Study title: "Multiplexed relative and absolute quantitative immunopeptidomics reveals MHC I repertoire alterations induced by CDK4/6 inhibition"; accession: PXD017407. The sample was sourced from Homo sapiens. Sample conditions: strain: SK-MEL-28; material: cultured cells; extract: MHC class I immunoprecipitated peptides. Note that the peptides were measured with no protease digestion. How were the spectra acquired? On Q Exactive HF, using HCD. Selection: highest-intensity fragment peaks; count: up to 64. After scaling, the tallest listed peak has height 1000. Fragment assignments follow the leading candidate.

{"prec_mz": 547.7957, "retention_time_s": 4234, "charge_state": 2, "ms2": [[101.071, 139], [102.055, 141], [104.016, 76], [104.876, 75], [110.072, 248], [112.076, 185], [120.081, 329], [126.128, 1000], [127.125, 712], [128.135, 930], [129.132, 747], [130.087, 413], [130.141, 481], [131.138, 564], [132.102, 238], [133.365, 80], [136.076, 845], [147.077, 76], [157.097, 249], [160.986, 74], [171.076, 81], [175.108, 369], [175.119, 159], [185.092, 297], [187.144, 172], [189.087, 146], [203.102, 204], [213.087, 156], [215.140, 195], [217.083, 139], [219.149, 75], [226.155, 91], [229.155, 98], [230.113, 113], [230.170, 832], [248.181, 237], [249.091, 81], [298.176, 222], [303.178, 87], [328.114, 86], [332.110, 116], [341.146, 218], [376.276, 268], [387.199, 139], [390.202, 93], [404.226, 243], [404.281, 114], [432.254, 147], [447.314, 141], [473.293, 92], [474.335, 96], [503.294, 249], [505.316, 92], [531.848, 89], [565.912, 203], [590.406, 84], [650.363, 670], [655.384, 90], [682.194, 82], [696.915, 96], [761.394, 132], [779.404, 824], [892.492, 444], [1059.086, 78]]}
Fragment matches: 175.119 y1, 303.178 y2, 404.226 y3, 503.294 y4, 650.363 y5, 779.404 y6, 390.202 y6(2+), 892.492 y7, 203.102 b2, 387.199 y3-NH3, 761.394 y6-H2O, 185.092 b2-H2O, 298.176 b3-H2O, 175.108 a2, 101.071 Q immonium, 102.055 E immonium, 120.081 F immonium
Top hit: TTIEFVTQR
Estimated confidence: 0.99
Modifications: none; Formula: C48H79N13O16; Theoretical neutral mass: 1093.5768 Da; Error: +0.1 ppm; Share of listed intensity explained: 29%; Cleavages seen: 7 of 8; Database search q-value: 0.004; Source protein: Glutamate receptor ionotropic, kainate 2 (GRIK2, Q13002); Location: 740-748; Residues the ladder does not order: none